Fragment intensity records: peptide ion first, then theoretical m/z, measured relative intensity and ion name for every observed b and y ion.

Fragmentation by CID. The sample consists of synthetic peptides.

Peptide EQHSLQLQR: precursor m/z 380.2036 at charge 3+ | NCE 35
152.092	1	y2++
175.119	8	y1
241.603	1	b4++
258.108	1	b2
298.145	26	b5++
303.178	52	y2
395.167	1	b3
416.262	100	y3
418.717	5	b7++
441.251	3	y7++
482.199	1	b4
482.746	1	b8++
505.281	2	y8++
544.320	16	y4
595.283	7	b5
657.404	1	y5
723.342	1	b6
744.436	1	y6
836.426	1	b7
881.495	1	y7

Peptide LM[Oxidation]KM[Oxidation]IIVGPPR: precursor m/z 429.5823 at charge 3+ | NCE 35
175.119	6	y1
185.116	8	y3++
195.114	1	b3++
213.627	5	y4++
261.127	2	b2
263.161	11	y5++
272.172	6	y2
319.703	3	y6++
325.174	8	b5++
369.224	35	y3
376.245	2	y7++
381.716	62	b6++
389.222	3	b3
426.246	11	y4
431.250	1	b7++
449.763	1	y8++
508.288	1	b9++
513.810	7	y9++
525.314	100	y5
536.257	4	b4
556.814	2	b10++
587.328	5	y10++
638.398	3	y6
649.341	13	b5
751.482	1	y7
762.425	11	b6
861.494	1	b7
898.518	1	y8
918.515	1	b8

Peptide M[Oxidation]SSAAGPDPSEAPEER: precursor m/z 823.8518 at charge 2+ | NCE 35
235.075	1	b2
304.162	6	y2
322.107	1	b3
393.144	4	b4
433.204	1	y3
464.181	10	b5
515.228	1	y9++
521.202	6	b6
530.257	45	y4
563.754	1	y10++
592.265	4	y11++
601.294	45	y5
618.255	1	b7
627.784	4	y12++
663.302	2	y13++
706.818	4	y14++
730.337	6	y6
733.282	59	b8
750.334	1	y15++
817.369	1	y7
830.335	1	b9
914.421	100	y8
917.367	3	b10
1029.448	4	y9
1046.410	26	b11
1117.447	30	b12
1126.501	31	y10
1183.523	55	y11
1214.499	1	b13
1254.560	21	y12
1325.597	5	y13
1343.542	2	b14
1412.629	1	y14
1472.585	3	b15
1499.661	1	y15

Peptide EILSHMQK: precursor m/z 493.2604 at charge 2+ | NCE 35
147.113	8	y1
243.134	28	b2
272.139	16	y4++
275.171	9	y2
315.655	16	y5++
356.178	7	b6++
356.218	7	b3
372.197	39	y6++
406.212	24	y3
420.208	8	b7++
428.739	23	y7++
443.250	13	b4
543.271	35	y4
580.309	10	b5
630.303	77	y5
711.349	13	b6
743.387	100	y6
839.408	37	b7
856.471	3	y7

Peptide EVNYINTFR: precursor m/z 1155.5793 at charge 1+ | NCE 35
322.187	1	y2
343.161	3	b3
423.235	6	y3
506.225	14	b4
537.278	5	y4
619.309	7	b5
650.362	7	y5
733.352	2	b6
813.425	17	y6
834.399	4	b7
927.468	6	y7
981.468	3	b8
1026.537	100	y8